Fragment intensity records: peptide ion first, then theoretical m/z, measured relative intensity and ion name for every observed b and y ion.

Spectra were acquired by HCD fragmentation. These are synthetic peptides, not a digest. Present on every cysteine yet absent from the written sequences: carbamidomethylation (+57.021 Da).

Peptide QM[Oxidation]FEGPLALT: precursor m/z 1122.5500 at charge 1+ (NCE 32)
276.101 ... 999 [b2]
304.187 ... 100 [y3]
423.170 ... 460 [b3]
514.324 ... 899 [y5]
552.212 ... 579 [b4]
571.345 ... 440 [y6]
609.234 ... 420 [b5]
700.388 ... 240 [y7]
706.286 ... 100 [b6]
819.371 ... 400 [b7]
847.456 ... 180 [y8]
890.408 ... 899 [b8]
1003.492 ... 260 [b9]

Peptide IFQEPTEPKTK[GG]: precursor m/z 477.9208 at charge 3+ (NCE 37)
261.156 ... 130 [y1]
294.179 ... 170 [y4++]
389.218 ... 180 [b3]
457.751 ... 30 [y7++]
490.298 ... 210 [y3]
518.261 ... 160 [b4]
587.351 ... 999 [y4]
615.314 ... 10 [b5]
716.394 ... 60 [y5]
817.441 ... 60 [y6]
914.494 ... 130 [y7]

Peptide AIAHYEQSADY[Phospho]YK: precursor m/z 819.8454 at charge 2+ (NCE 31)
147.113 ... 180 [y1]
185.128 ... 180 [b2]
256.166 ... 40 [b3]
310.176 ... 220 [y2]
393.224 ... 400 [b4]
450.714 ... 10 [b8++]
543.746 ... 50 [b10++]
553.206 ... 320 [y3]
556.288 ... 260 [b5]
665.261 ... 40 [b11++]
668.233 ... 160 [y4]
685.330 ... 190 [b6]
692.266 ... 999 [y10++]
727.785 ... 629 [y11++]
739.270 ... 150 [y5]
784.327 ... 70 [y12++]
813.389 ... 150 [b7]
826.302 ... 280 [y6]
900.421 ... 60 [b8]
954.360 ... 30 [y7]
971.458 ... 50 [b9]
1083.403 ... 300 [y8]
1086.485 ... 280 [b10]
1246.466 ... 789 [y9]
1329.515 ... 160 [b11]
1383.525 ... 110 [y10]
1454.562 ... 90 [y11]
1492.578 ... 70 [b12]

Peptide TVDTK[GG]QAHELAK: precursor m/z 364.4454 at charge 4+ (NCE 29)
147.113 ... 999 [y1]
201.123 ... 709 [b2]
218.150 ... 759 [y2]
299.171 ... 360 [y5++]
316.150 ... 180 [b3]
331.234 ... 490 [y3]
334.690 ... 320 [y6++]
398.719 ... 230 [y7++]
418.886 ... 80 [y10+++]
460.277 ... 639 [y4]
519.788 ... 310 [y8++]
570.312 ... 140 [y9++]
597.336 ... 639 [y5]
627.826 ... 190 [y10++]
668.373 ... 939 [y6]
796.431 ... 689 [y7]

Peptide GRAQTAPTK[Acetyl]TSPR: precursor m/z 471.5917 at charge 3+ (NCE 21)
257.640 ... 40 [b5++]
272.172 ... 30 [y2]
293.159 ... 180 [b6++]
315.682 ... 40 [y5++]
341.685 ... 40 [b7++]
359.204 ... 80 [y3]
392.209 ... 30 [b8++]
413.226 ... 40 [b4]
414.732 ... 999 [y7++]
450.251 ... 30 [y8++]
460.251 ... 310 [y4]
477.262 ... 60 [b9++]
514.273 ... 140 [b5]
527.786 ... 30 [b10++]
585.310 ... 609 [b6]
630.357 ... 100 [y5]
731.405 ... 80 [y6]
783.411 ... 30 [b8]
828.457 ... 569 [y7]

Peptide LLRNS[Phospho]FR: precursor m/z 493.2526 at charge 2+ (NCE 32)
175.119 ... 759 [y1]
227.175 ... 140 [b2]
322.187 ... 999 [y2]
383.277 ... 170 [b3]
436.711 ... 50 [y6++]
497.319 ... 80 [b4]
664.318 ... 40 [b5]

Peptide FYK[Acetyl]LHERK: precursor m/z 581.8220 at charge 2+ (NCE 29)
147.113 ... 100 [y1]
285.161 ... 30 [y4++]
303.214 ... 280 [y2]
311.139 ... 200 [b2]
426.756 ... 699 [y6++]
432.257 ... 330 [y3]
481.245 ... 899 [b3]
508.288 ... 889 [y7++]
508.769 ... 529 [b7++]
569.315 ... 979 [y4]
594.329 ... 100 [b4]
682.399 ... 999 [y5]
731.388 ... 100 [b5]
852.505 ... 999 [y6]
860.430 ... 200 [b6]
1015.568 ... 180 [y7]
1016.531 ... 50 [b7]

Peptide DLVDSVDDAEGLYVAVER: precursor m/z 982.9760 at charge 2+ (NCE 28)
175.119 ... 90 [y1]
229.118 ... 609 [b2]
304.162 ... 220 [y2]
328.187 ... 280 [b3]
403.230 ... 200 [y3]
443.214 ... 170 [b4]
474.267 ... 529 [y4]
530.246 ... 210 [b5]
573.336 ... 320 [y5]
611.309 ... 200 [y11++]
629.314 ... 80 [b6]
736.399 ... 559 [y6]
744.341 ... 50 [b7]
849.483 ... 130 [y7]
859.368 ... 50 [b8]
868.921 ... 40 [y16++]
906.504 ... 729 [y8]
930.405 ... 80 [b9]
1035.547 ... 490 [y9]
1059.448 ... 40 [b10]
1106.584 ... 310 [y10]
1116.469 ... 40 [b11]
1221.611 ... 300 [y11]
1229.553 ... 50 [b12]
1336.638 ... 999 [y12]
1435.706 ... 200 [y13]
1522.738 ... 150 [y14]
1637.765 ... 170 [y15]

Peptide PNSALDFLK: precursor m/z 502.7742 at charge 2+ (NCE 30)
147.113 ... 490 [y1]
212.103 ... 569 [b2]
260.197 ... 190 [y2]
299.135 ... 150 [b3]
370.172 ... 50 [b4]
407.265 ... 330 [y3]
522.292 ... 190 [y4]
598.283 ... 150 [b6]
635.376 ... 330 [y5]
706.413 ... 280 [y6]
745.352 ... 70 [b7]
793.445 ... 949 [y7]
907.488 ... 999 [y8]

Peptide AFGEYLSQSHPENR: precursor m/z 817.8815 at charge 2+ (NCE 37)
175.119 ... 130 [y1]
219.113 ... 310 [b2]
276.134 ... 250 [b3]
289.162 ... 330 [y2]
405.177 ... 140 [b4]
418.204 ... 50 [y3]
477.723 ... 80 [y8++]
515.257 ... 999 [y4]
534.265 ... 50 [y9++]
568.240 ... 50 [b5]
615.797 ... 40 [y10++]
652.316 ... 260 [y5]
681.324 ... 30 [b6]
739.348 ... 350 [y6]
867.407 ... 220 [y7]
954.439 ... 819 [y8]
1067.523 ... 450 [y9]
1230.586 ... 290 [y10]
1359.629 ... 40 [y11]
1416.650 ... 170 [y12]

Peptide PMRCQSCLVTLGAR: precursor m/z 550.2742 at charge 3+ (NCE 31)
175.119 ... 70 [y1]
229.101 ... 10 [b2]
246.156 ... 20 [y2]
259.158 ... 20 [y5++]
303.178 ... 220 [y3]
308.692 ... 10 [y6++]
337.149 ... 60 [b5++]
380.665 ... 90 [b6++]
385.202 ... 30 [b3]
416.262 ... 240 [y4]
460.680 ... 400 [b7++]
517.222 ... 250 [b8++]
517.309 ... 999 [y5]
545.232 ... 20 [b4]
566.757 ... 50 [b9++]
616.378 ... 609 [y6]
617.280 ... 30 [b10++]
673.291 ... 60 [b5]
702.333 ... 20 [b12++]
710.861 ... 100 [y12++]
729.462 ... 210 [y7]
760.323 ... 80 [b6]
776.381 ... 150 [y13++]
889.492 ... 60 [y8]
920.354 ... 100 [b7]
976.524 ... 30 [y9]
1033.438 ... 120 [b8]
1132.506 ... 30 [b9]

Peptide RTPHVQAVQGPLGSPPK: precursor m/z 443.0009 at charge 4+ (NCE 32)
147.113 ... 40 [y1]
171.113 ... 20 [y3++]
244.166 ... 160 [y2]
246.638 ... 60 [b4++]
258.156 ... 20 [b2]
296.172 ... 40 [b5++]
339.858 ... 30 [b9+++]
341.218 ... 749 [y3]
348.208 ... 110 [y7++]
358.865 ... 20 [b10+++]
360.201 ... 569 [b6++]
395.720 ... 999 [b7++]
428.250 ... 70 [y4]
445.254 ... 380 [b8++]
485.272 ... 340 [y5]
492.268 ... 120 [b4]
509.283 ... 160 [b9++]
537.794 ... 569 [b10++]
538.298 ... 350 [y16+++]
591.336 ... 120 [b5]
598.356 ... 220 [y6]
695.409 ... 70 [y7]
719.395 ... 40 [b6]
752.430 ... 60 [y8]
790.432 ... 60 [b7]
889.500 ... 70 [b8]

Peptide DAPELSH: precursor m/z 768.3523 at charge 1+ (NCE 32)
156.077 ... 749 [y1]
243.109 ... 929 [y2]
284.124 ... 130 [b3]
356.193 ... 400 [y3]
413.167 ... 400 [b4]
485.235 ... 60 [y4]
526.251 ... 130 [b5]
582.288 ... 999 [y5]
613.283 ... 120 [b6]
653.325 ... 230 [y6]

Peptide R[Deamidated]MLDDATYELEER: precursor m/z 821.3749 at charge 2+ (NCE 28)
175.119 ... 60 [y1]
289.133 ... 150 [b2]
304.162 ... 120 [y2]
433.204 ... 190 [y3]
546.288 ... 260 [y4]
675.331 ... 250 [y5]
677.312 ... 60 [y11++]
838.394 ... 470 [y6]
939.442 ... 559 [y7]
1010.479 ... 430 [y8]
1125.506 ... 519 [y9]
1240.533 ... 999 [y10]
1353.617 ... 639 [y11]
1484.657 ... 60 [y12]